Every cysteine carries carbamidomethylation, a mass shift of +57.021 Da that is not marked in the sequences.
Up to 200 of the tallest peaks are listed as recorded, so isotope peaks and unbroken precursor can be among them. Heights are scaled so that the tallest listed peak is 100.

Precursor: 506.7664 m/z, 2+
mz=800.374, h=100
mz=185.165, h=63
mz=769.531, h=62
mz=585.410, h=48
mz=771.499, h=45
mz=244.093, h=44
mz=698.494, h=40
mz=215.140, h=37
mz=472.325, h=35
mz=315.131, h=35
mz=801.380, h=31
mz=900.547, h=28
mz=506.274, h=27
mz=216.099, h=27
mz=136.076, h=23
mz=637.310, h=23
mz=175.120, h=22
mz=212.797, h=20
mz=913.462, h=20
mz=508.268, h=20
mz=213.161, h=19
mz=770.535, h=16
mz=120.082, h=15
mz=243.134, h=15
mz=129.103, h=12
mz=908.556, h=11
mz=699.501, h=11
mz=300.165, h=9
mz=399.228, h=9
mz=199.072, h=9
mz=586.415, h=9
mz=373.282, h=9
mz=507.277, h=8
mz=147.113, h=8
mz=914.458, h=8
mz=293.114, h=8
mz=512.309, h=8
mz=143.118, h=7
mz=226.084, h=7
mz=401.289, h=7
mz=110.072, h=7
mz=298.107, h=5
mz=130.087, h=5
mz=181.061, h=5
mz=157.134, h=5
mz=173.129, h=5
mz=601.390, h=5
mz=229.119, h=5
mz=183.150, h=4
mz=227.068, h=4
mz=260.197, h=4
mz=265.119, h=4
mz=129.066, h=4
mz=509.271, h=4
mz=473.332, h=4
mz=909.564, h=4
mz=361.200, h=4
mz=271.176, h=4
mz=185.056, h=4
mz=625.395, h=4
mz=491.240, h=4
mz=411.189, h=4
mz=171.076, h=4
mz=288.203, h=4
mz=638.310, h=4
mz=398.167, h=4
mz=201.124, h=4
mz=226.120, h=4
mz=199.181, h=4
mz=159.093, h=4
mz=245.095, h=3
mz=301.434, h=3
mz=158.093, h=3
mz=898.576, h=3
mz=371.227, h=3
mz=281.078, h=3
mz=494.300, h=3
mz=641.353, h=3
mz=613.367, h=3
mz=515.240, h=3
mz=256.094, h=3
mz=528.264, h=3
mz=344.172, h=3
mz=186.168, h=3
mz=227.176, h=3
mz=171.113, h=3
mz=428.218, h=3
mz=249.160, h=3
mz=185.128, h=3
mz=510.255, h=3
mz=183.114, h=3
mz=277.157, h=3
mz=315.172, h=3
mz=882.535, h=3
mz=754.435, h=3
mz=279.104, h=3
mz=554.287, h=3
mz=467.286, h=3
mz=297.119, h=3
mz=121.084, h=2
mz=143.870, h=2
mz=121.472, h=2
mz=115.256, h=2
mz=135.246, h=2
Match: VLYEFWR
Chance of being right: 98%
Modifications: none; Molecular formula: C51H69N11O11; Calculated mass: 1011.5178 Da; Precursor mass error: +0.4 ppm; Share of listed intensity explained: 30%; Source protein: Nuclear cap-binding protein subunit 1 isoform X1 (ncbp1, A0AC58H8Y9); Protein positions: 590-596
Assignments: 120.082 is F immonium | 121.084 is F immonium isotope | 136.076 is Y immonium | 158.093 is y1-NH3 | 159.093 is W immonium | 175.120 is y1 | 185.165 is a2 | 186.168 is a2 isotope | 213.161 is b2 | 344.172 is y2-NH3 | 361.200 is y2 | 491.240 is y3-NH3 | 637.310 is y4 | 638.310 is y4 isotope | 800.374 is y5 | 801.380 is y5 isotope | 913.462 is y6 | 914.458 is y6 isotope
Likely co-fragmented peptide: NEALIALLR (2+, m/z 506.81): 244.093 is b2 | 288.203 is y2 | 315.131 is b3 | 401.289 is y3 | 428.218 is b4 | 472.325 is y4 | 585.410 is y5 | 698.494 is y6 | 769.531 is y7 | 898.576 is y8

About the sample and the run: Derived from Danio rerio. The sample: material: gastrointestinal tract. Peptides were generated by digestion with trypsin. The measurements used Q Exactive HF as the mass spectrometer and HCD for fragmentation.